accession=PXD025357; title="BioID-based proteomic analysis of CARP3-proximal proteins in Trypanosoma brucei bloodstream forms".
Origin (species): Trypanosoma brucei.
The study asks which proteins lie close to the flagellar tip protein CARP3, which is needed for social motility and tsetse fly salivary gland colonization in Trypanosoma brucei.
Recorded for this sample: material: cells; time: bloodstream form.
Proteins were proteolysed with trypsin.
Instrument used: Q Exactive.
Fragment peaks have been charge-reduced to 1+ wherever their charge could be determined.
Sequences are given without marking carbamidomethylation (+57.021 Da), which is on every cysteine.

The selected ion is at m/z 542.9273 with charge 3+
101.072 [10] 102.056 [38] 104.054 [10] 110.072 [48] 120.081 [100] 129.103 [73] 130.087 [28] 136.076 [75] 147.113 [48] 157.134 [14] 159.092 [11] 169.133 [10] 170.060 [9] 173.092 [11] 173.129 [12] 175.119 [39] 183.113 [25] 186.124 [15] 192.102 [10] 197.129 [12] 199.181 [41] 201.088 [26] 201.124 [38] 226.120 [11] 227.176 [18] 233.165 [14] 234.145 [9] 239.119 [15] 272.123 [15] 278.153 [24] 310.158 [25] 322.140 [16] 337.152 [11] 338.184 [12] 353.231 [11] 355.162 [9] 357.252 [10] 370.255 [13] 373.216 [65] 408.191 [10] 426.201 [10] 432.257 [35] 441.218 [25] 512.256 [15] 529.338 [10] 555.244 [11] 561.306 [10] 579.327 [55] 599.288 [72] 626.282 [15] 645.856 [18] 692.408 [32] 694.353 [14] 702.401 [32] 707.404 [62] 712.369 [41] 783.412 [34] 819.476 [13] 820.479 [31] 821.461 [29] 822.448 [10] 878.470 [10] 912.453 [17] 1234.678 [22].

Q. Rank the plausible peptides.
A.
* EVGSAEAAEALSAYMK (confidence 99%)

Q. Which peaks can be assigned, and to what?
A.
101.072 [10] [?] 102.056 [38] [a1] 104.054 [10] [immonium M] 110.072 [48] [?] 120.081 [100] [?] 129.103 [73] [y1-H2O] 130.087 [28] [y1-NH3] 136.076 [75] [immonium Y] 147.113 [48] [y1] 157.134 [14] [?] 159.092 [11] [?] 169.133 [10] [?] 170.060 [9] [?] 173.092 [11] [?] 173.129 [12] [?] 175.119 [39] [?] 183.113 [25] [?] 186.124 [15] [?] 192.102 [10] [?] 197.129 [12] [?] 199.181 [41] [?] 201.088 [26] [?] 201.124 [38] [a2] 226.120 [11] [?] 227.176 [18] [?] 233.165 [14] [?] 234.145 [9] [?] 239.119 [15] [?] 272.123 [15] [int(AEA)] 278.153 [24] [y2] 310.158 [25] [?] 322.140 [16] [int(SAY)] 337.152 [11] [?] 338.184 [12] [?] 353.231 [11] [?] 355.162 [9] [b4-H2O] 357.252 [10] [?] 370.255 [13] [?] 373.216 [65] [?] 408.191 [10] [?] 426.201 [10] [b5-H2O] 432.257 [35] [?] 441.218 [25] [y3] 512.256 [15] [y4] 529.338 [10] [?] 555.244 [11] [b6-H2O] 561.306 [10] [?] 579.327 [55] [?] 599.288 [72] [y5] 626.282 [15] [b7-H2O] 645.856 [18] [?] 692.408 [32] [?] 694.353 [14] [?] 702.401 [32] [?] 707.404 [62] [?] 712.369 [41] [y6] 783.412 [34] [y7] 819.476 [13] [?] 820.479 [31] [?] 821.461 [29] [?] 822.448 [10] [?] 878.470 [10] [?] 912.453 [17] [y8] 1234.678 [22] [?].

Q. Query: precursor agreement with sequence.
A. m/z calculated: 542.9275. Resulting error: -0.4 ppm.

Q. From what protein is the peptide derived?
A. Soluble N-ethylmaleimide sensitive factor (NSF) attachment protein, putative (TB927.1.3110, Q4GYR2), residues 205 to 220.

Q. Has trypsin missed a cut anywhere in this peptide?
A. It has none.